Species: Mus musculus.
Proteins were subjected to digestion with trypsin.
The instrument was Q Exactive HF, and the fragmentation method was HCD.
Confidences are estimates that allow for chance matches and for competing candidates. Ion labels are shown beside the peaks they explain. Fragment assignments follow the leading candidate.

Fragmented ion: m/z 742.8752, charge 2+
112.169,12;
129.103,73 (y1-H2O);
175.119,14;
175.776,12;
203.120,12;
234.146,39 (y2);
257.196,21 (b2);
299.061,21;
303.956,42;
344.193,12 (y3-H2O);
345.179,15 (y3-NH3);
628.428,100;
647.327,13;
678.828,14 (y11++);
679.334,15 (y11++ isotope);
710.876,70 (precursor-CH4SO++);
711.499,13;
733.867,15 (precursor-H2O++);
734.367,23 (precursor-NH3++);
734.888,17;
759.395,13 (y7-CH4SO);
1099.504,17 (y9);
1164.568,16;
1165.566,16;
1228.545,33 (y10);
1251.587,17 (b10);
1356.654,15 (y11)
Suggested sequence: KKEFEM[Oxidation]SNLQSK
Assignment confidence: highly likely, 90%
Calculated monoisotopic mass: 1483.7341 Da; Precursor mass error: +1.2 ppm; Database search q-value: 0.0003; Neutral mass: 1483.736 Da; Residues whose order the peaks leave open: F4-Q10, S11-K12